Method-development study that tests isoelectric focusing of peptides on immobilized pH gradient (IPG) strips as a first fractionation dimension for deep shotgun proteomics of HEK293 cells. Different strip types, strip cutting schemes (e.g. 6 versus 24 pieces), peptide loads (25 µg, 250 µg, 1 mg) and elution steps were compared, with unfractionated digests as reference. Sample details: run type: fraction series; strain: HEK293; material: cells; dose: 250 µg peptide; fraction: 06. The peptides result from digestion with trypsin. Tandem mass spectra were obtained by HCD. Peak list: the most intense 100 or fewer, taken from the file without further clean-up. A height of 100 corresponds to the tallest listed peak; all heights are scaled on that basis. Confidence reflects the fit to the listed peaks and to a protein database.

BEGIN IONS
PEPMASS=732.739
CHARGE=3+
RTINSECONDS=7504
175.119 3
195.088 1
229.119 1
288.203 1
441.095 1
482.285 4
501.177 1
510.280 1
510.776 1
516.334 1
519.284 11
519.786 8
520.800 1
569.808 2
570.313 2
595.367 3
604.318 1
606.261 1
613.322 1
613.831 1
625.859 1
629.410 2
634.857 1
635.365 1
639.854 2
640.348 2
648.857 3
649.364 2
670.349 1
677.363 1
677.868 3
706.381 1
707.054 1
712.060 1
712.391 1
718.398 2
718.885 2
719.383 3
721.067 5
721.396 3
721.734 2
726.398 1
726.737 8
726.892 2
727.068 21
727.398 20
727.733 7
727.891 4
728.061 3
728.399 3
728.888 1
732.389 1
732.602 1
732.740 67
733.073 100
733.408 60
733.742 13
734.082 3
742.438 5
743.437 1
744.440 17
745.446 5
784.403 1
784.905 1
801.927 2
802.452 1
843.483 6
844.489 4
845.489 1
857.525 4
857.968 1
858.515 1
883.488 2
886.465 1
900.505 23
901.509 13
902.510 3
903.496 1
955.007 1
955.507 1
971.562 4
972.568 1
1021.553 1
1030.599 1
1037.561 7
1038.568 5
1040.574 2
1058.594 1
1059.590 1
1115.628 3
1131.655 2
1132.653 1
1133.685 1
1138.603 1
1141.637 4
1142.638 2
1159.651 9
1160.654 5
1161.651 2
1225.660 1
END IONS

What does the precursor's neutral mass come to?
Neutral mass = 3 × (m/z − 1.00728) = 2195.195 Da.

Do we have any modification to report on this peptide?
No, nothing to report.

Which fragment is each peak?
[(175.119, "y1 +R"), (288.203, "y2 +I"), (482.285, "y4 +GH"), (595.367, "y5 +L"), (742.438, "y6 +F"), (843.483, "y7 +T"), (900.505, "y8 +G"), (1037.561, "y9 +H"), (519.284, "y9++"), (1138.603, "y10 +T"), (569.808, "y10++"), (1225.660, "y11 +S"), (613.322, "y11++"), (670.349, "y12++ +N"), (726.892, "y13++ +L"), (784.403, "y14++ +D"), (516.334, "b4"), (629.410, "b5 +I"), (744.440, "b6 +D"), (857.525, "b7 +L"), (971.562, "b8 +N"), (1058.594, "b9 +S"), (1159.651, "b10 +T"), (648.857, "b11++ +H"), (677.363, "b12++ +G"), (727.891, "b13++ +T"), (857.968, "b15++ +FL"), (886.465, "b16++ +G"), (955.007, "b17++ +H"), (883.488, "y8-NH3"), (510.280, "y9-H2O++"), (510.776, "y9-NH3++"), (604.318, "y11-H2O++"), (1040.574, "b9-H2O"), (520.800, "b9-H2O++"), (1141.637, "b10-H2O"), (639.854, "b11-H2O++"), (640.348, "b11-NH3++"), (718.885, "b13-H2O++"), (719.383, "b13-NH3++"), (1030.599, "a9"), (1131.655, "a10"), (726.737, "prec-H2O+++"), (727.068, "prec-NH3+++"), (732.740, "prec+++"), (195.088, "HG internal"), (229.119, "ID internal"), (519.786, "y9++ isotope"), (570.313, "y10++ isotope"), (649.364, "b11++ isotope"), (727.398, "prec-NH3+++ isotope"), (727.733, "prec-NH3+++ 2nd isotope"), (728.061, "prec-NH3+++ 3rd isotope"), (728.399, "b13++ isotope"), (733.073, "prec+++ isotope"), (733.408, "prec+++ 2nd isotope"), (733.742, "prec+++ 3rd isotope"), (743.437, "y6 isotope"), (745.446, "b6 isotope"), (784.905, "y14++ isotope"), (844.489, "y7 isotope"), (845.489, "y7 2nd isotope"), (901.509, "y8 isotope"), (902.510, "y8 2nd isotope"), (955.507, "b17++ isotope"), (972.568, "b8 isotope"), (1038.568, "y9 isotope"), (1059.590, "b9 isotope"), (1132.653, "a10 isotope"), (1142.638, "b10-H2O isotope"), (1160.654, "b10 isotope"), (1161.651, "b10 2nd isotope")]

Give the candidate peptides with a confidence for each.
RVFLIDLNSTHGTFLGHIR, probability 99%

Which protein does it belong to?
Nuclear inhibitor of protein phosphatase 1 (PPP1R8, Q12972), residues 82 to 100.